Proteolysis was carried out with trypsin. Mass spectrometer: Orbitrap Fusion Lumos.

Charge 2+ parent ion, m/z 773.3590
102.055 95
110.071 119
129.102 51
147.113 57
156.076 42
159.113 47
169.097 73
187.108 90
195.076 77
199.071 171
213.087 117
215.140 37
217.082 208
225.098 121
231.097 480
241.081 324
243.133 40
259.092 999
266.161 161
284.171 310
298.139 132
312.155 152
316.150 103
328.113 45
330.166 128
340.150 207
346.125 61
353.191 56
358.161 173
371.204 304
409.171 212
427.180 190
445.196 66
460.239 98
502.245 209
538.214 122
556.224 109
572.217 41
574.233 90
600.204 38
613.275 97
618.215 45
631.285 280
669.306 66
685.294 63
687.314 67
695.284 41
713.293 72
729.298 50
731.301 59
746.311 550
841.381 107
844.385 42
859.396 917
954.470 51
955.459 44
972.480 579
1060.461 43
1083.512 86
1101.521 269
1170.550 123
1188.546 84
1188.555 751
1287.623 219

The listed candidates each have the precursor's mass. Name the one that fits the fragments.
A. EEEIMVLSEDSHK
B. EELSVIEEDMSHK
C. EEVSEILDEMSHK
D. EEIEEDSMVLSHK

Answer: C
Matches (b and y ions) = 5 for A, 7 for B, 16 for C and 5 for D.

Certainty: 0.99
Assignments:
102.055: a1
110.071: immonium H
129.102: y1-H2O
147.113: y1
159.113: int VS-CO
169.097: int VS-H2O
187.108: int VS
199.071: int SE-H2O
215.140: int EI-CO
217.082: int SE
225.098: int SH
231.097: a2
241.081: b2-H2O
243.133: int EI
259.092: b2
266.161: y2-H2O
284.171: y2
298.139: int EVS-H2O
316.150: int EVS
330.166: a3
340.150: b3-H2O
353.191: y3-H2O
358.161: b3
371.204: y3
427.180: b4-H2O
445.196: b4
502.245: y4
556.224: b5-H2O
574.233: b5
613.275: y5-H2O
631.285: y5
669.306: b6-H2O
687.314: b6
746.311: y6
841.381: y7-H2O
859.396: y7
954.470: y8-H2O
955.459: y8-NH3
972.480: y8
1083.512: y9-H2O
1101.521: y9
1170.550: y10-H2O
1188.555: y10
1287.623: y11